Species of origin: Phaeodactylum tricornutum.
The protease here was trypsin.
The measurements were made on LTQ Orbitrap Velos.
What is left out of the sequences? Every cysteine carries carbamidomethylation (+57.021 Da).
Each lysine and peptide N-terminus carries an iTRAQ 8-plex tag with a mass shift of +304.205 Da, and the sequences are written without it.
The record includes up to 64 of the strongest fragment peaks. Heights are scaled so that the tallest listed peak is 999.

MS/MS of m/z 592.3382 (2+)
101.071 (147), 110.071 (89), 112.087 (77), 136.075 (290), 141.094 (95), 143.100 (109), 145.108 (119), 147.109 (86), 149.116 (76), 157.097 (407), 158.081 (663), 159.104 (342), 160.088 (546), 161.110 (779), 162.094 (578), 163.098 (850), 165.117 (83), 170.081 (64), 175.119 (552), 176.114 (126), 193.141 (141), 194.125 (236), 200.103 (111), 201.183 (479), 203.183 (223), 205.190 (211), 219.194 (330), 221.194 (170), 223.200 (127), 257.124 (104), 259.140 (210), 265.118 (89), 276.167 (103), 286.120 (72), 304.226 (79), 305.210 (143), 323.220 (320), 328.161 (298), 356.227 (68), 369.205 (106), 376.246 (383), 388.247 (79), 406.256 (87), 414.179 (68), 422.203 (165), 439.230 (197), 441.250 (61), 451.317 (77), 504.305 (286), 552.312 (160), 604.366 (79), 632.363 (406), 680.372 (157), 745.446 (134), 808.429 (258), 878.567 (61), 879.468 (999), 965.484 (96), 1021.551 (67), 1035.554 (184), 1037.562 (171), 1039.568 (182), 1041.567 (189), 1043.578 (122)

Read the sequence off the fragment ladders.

The neutral mass of the precursor (m/z 592.3382, 2+) is 1182.662 Da.

y ladder from the C-terminus, baseline water + proton = 19.018:
y1 175.119: +156.101 = R
y2 276.167: +101.048 = T
y3 439.230: +163.063 = Y
y4 552.312: +113.082 = L/I
y5 680.372: +128.060 = Q
y6 808.429: +128.057 = Q
End of the y ladder to MH+: 375.24 = A with the terminal +304.21

We read the b series from the N-terminus, starting from a proton (1.007):
b1 376.246: +375.239 = A with the terminal +304.21
b2 504.305: +128.059 = Q
b3 632.363: +128.058 = Q
b4 745.446: +113.083 = L/I
From the last b ion to the whole peptide (MH+, less water): 420.21 = residues left unassigned

Match: AQQIYTR, calculated mass 1182.666 Da. Telling L from I takes more than these masses.

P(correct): 0.99
Peak identities: 175.12 [y1], 276.17 [y2], 439.23 [y3], 552.31 [y4], 680.37 [y5], 808.43 [y6], 376.25 [b1], 504.31 [b2], 632.36 [b3], 745.45 [b4], 259.14 [y2-NH3], 422.20 [y3-NH3], 604.37 [a3], 101.07 [Q immonium], 112.09 [R-NH3 immonium], 136.08 [Y immonium], 305.21 [tag ion]